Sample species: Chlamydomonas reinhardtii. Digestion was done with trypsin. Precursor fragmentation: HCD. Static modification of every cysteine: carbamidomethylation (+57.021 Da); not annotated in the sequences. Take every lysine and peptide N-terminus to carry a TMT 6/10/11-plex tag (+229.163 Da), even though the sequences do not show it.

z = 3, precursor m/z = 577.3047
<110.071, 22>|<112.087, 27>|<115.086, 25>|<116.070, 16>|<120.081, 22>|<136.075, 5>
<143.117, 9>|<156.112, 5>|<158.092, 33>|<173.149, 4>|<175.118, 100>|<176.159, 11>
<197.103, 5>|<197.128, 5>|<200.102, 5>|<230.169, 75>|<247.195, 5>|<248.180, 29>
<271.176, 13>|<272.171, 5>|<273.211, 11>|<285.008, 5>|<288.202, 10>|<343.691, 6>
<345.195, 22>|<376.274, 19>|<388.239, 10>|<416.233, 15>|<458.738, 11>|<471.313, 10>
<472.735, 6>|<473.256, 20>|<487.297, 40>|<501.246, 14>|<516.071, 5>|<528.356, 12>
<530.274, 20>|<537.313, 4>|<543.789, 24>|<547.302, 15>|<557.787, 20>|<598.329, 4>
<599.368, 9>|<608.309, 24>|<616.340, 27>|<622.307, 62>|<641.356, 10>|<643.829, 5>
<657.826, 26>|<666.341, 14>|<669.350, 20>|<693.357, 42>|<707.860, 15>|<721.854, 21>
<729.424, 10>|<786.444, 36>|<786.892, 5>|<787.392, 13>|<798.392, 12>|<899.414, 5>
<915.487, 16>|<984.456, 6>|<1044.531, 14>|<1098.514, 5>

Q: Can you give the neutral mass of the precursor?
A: The neutral mass is 1728.892 Da, from (m/z − 1.00728) × 3.

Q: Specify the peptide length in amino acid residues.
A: It contains 14 residues.

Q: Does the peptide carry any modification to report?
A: The answer is no.

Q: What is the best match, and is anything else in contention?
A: DAGGREEGLEAQLR, confident

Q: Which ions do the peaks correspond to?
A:
112.087	imm R-NH3
158.092	y1-NH3
175.118	y1
200.102	internal AQ
230.169	whole tag
271.176	y2-NH3
288.202	y2
343.691	b5^2
345.195	b1
388.239	a2
416.233	b2
472.735	b7^2
473.256	b3
487.297	y4
501.246	b8^2
530.274	b4
557.787	b9^2
598.329	y5-H2O
616.340	y5
622.307	b10^2
657.826	b11^2
669.350	b5-NH3
693.357	y13^2
721.854	b12^2
729.424	y6
786.444	y7
798.392	b6-NH3
915.487	y8
984.456	b8-NH3
1044.531	y9

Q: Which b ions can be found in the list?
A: b1, b2, b3, b4, b5, b7, b8, b9, b10, b11 and b12.

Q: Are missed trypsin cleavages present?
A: Missed cleavage count: 1; located after R5.

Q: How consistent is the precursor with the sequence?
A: Calculation gives m/z 577.3059, hence an error of -2.0 ppm.